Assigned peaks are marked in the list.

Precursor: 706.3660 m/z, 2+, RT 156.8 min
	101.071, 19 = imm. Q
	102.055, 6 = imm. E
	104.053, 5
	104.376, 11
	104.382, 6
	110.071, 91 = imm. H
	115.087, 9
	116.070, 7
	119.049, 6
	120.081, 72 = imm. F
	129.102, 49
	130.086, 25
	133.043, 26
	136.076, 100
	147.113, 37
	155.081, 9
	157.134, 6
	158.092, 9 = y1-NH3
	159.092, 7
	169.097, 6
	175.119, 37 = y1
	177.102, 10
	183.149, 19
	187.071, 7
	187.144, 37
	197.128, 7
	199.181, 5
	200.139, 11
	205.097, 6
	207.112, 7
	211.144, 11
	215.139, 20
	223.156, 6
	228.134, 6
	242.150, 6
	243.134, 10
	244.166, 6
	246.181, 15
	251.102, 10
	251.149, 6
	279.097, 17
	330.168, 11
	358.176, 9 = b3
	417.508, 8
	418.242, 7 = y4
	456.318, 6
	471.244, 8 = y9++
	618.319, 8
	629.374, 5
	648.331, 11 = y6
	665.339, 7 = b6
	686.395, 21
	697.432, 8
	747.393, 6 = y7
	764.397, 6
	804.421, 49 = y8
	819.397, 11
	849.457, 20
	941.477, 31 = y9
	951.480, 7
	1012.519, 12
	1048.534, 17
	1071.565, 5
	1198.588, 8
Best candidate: [Gln->pyro-Glu]-QFVIHGVTESGVR
Probability: 0.90
Close rivals: n/a
Mods: cyclisation to pyroglutamate on the N-terminus
Calculated monoisotopic mass: 1410.7256 Da
Error: -5.7 ppm
Cleavages seen: 7 of 12
Protein: PF12112 family protein (L490_1785, A0ABR4RCW8)
Species: Bordetella bronchiseptica
Residues whose order the peaks leave open: Q1-V3, T8-E9, S10-V12
Likely interfering peptide: TLDAYYGALAQAR, charge 2, m/z 706.86; its peaks: b2 215.139, b3 330.168, y6 629.374, y7 686.395, y8 849.457, y9 1012.519, y11 1198.588

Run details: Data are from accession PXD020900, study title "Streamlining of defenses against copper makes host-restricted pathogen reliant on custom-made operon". The sample originates from Bordetella bronchiseptica. Experimental condition: material: cells; medium: Stainer-Scholte medium. Digestion of the proteins employed trypsin. Spectra were acquired on Q Exactive.